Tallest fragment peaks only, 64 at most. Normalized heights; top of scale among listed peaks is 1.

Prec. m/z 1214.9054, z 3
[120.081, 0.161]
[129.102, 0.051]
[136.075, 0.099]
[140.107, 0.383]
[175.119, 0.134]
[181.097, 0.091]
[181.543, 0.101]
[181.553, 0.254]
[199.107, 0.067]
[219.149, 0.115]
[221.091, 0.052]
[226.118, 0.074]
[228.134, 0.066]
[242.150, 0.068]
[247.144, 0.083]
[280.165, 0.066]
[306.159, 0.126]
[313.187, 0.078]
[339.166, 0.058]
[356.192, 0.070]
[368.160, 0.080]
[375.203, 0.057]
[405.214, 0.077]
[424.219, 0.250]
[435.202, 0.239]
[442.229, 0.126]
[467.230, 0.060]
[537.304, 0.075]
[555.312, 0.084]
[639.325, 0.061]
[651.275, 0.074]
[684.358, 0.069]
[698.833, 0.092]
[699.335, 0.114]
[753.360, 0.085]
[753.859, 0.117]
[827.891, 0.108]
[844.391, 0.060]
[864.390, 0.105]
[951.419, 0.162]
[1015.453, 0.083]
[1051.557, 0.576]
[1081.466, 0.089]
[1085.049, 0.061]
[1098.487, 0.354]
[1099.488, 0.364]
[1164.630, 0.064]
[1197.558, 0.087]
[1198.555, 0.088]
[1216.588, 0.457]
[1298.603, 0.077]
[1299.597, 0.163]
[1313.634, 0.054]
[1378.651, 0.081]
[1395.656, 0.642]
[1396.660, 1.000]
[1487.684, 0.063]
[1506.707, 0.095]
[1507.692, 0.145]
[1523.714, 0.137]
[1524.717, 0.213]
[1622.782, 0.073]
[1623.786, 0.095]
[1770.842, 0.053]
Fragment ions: y1+ +R 175.12; y2+ +M 306.16; y3+ +E 435.20; y5+ +TD 651.28; y7+ +NV 864.39; y8+ +S 951.42; y9+ +F 1098.49; y10+ +V 1197.56; y12+ +PT 1395.66; y13+ +Q 1523.71; y14+ +V 1622.78; b4+ 442.23; b5+ +L 555.31; b6+ +E 684.36; b7+ +C(cam) 844.39; b10+ +GGG 1015.45; y9-NH3+ 1081.47; y13-H2O++ 753.36; b4-H2O+ 424.22; b5-H2O+ 537.30; GAK(prop) internal 313.19; GNK(prop) internal 356.19; GYF internal 368.16; FVQ internal 375.20; K(prop)GY internal 405.21; GYFV internal 467.23; PWGNK(prop) internal 639.33; imm(F) 120.08; imm(Y) 136.08; y13-H2O++ isotope 753.86; y9+ isotope 1099.49; y10+ isotope 1198.56; y12+ isotope 1396.66; y13+ isotope 1524.72; y14+ isotope 1623.79
Peptide: EGAK(prop)LEC(cam)GGGPWGNK(prop)GYFVQPTVFSNVTDEMR
Confidence in the match: 80%
Neutral mass: 3641.694 Da

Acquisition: The study's record names Escherichia coli and Homo sapiens. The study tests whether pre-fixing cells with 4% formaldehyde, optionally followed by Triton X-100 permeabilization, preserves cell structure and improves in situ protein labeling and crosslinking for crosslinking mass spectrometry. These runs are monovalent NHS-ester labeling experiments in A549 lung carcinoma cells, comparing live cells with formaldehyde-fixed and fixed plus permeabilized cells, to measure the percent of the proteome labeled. Conditions of this sample: strain: A549; material: cells; treatment: no fixation; dose: 1 mM labeling reagent; time: 30 min labeling; medium: Ham's F-12K with 10% FBS. Proteolytic enzyme: trypsin. Fragmentation by HCD; spectra measured on Orbitrap Eclipse.